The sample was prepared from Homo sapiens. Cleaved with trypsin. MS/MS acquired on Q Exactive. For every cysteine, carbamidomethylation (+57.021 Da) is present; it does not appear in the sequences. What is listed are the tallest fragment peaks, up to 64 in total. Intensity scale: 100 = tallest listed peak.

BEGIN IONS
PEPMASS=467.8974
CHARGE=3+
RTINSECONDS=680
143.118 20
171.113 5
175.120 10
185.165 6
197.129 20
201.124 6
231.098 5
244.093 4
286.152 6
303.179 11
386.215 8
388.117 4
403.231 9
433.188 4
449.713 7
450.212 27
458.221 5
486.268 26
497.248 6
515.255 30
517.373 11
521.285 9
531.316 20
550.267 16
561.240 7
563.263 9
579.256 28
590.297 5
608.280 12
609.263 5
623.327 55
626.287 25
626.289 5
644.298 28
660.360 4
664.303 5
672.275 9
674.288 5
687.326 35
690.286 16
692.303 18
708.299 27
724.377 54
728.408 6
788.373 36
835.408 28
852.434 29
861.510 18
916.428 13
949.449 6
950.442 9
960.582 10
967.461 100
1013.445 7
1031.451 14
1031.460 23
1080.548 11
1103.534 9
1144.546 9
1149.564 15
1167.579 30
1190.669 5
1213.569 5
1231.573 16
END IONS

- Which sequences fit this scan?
  GLSLDQTHM[+15.9949]VER
Assignment confidence: 0.99

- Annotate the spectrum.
  143.118 (a2), 171.113 (b2), 175.120 (y1), 286.152 (y2-H2O), 403.231 (y3), 449.713 (y7-H2O(2+)), 486.268 (y4-CH4SO), 550.267 (y4), 623.327 (y5-CH4SO), 687.326 (y5), 724.377 (y6-CH4SO), 788.373 (y6), 852.434 (y7-CH4SO), 916.428 (y7), 967.461 (y8-CH4SO), 1013.445 (y8-H2O), 1031.460 (y8), 1080.548 (y9-CH4SO), 1144.546 (y9), 1167.579 (y10-CH4SO), 1213.569 (y10-H2O), 1231.573 (y10)

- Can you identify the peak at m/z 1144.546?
  You are looking at y9 at m/z 1144.546, which corresponds to the last 9 residues (LDQTHMVER), charge 1+.